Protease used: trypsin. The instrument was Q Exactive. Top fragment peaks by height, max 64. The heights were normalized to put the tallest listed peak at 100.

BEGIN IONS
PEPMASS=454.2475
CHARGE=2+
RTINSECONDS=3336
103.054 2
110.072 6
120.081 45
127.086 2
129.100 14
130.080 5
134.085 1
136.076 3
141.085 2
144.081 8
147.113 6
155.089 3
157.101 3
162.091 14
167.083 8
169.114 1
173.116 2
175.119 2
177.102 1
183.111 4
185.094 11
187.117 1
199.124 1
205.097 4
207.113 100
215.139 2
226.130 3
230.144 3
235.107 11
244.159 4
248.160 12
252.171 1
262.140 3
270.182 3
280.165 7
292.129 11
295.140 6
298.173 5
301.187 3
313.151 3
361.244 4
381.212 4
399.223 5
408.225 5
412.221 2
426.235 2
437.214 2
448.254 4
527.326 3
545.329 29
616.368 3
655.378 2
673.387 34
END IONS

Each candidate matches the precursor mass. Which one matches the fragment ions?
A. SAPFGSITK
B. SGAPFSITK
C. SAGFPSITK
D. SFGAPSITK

Option: D; peptide: SFGAPSITK. Matched b and y ion counts: 3 for A, 5 for B, 4 for C and 8 for D.

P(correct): 99%
Fragment assignments: 207.113 (a2); 120.081 (F immonium); 673.387 (y7); 545.329 (y5); 248.160 (y2); 292.129 (b3); 235.107 (b2); 147.113 (y1); 399.223 (internal PSIT); 361.244 (y3); 205.097 (internal FG); 313.151 (internal GAPS); 616.368 (y6); 655.378 (y7-H2O); 215.139 (internal IT); 177.102 (internal FG-CO)